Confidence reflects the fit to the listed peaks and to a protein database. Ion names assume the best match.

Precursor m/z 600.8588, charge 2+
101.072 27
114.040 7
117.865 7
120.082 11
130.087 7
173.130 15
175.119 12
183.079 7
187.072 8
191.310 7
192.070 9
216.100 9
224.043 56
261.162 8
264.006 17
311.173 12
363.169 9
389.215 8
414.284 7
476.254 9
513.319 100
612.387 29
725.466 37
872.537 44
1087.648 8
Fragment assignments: Q immonium (101.072) | F immonium (120.082) | a2 (173.130) | y1 (175.119) | int(SQ) (216.100) | int(FL) (261.162) | b3-H2O (311.173) | int(SQF) (363.169) | b4 (476.254) | y5 (513.319) | y6 (612.387) | y7 (725.466) | y8 (872.537)
First choice: ISQFLVPIAGR - 99%
PTMs: none | Elemental formula: C56H93N15O14 | Share of listed intensity explained: 69% | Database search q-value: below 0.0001 | Protein: PTS system oligo-beta-mannoside-specific EIIC component (gmuC, O05507) | Organism: Bacillus subtilis | Order not shown by the fragments: I1-Q3, P7-G10

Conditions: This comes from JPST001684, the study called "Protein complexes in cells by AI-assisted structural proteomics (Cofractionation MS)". Organism(s): Bacillus subtilis subsp. subtilis str. 168. Protein digestion was performed with trypsin. Instrument used: Q Exactive.